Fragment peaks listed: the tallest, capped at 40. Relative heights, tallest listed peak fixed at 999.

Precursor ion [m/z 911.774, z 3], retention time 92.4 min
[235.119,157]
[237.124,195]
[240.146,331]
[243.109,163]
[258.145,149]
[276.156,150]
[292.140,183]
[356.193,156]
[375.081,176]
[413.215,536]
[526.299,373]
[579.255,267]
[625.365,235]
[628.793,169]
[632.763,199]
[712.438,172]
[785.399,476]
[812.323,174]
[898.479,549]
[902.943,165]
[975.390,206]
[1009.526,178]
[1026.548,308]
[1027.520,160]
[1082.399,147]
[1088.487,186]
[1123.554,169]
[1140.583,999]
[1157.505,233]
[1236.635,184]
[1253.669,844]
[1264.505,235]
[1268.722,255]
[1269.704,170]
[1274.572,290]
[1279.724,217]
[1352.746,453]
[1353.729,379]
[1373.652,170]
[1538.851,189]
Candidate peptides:
- (carb)-RM(ox)PC(cam)AEDYLSVVLNQLC(cam)VLHEK, moderate
Neutral mass: 2732.300 Da
Labelled peaks: 276.156 y2; 413.215 y3; 526.299 y4; 625.365 y5; 785.399 y6; 898.479 y7; 1026.548 y8; 1140.583 y9; 1253.669 y10; 1352.746 y11; 1538.851 y13; 1082.399 b8; 258.145 y2-H2O; 1009.526 y8-NH3; 1123.554 y9-NH3; 1236.635 y10-NH3; 1264.505 b10-H2O; 632.763 b10-H2O²⁺; 243.109 internal NQ; 356.193 internal LNQ

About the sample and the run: This one is from Homo sapiens. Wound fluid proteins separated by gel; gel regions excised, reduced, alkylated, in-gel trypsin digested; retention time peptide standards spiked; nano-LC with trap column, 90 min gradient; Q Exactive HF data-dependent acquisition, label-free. Sample details: material: wound fluid; clinical group: fingertip amputation wound; treatment: silicone finger cap. Proteins were proteolysed with trypsin. For these measurements the instrument was Q Exactive HF.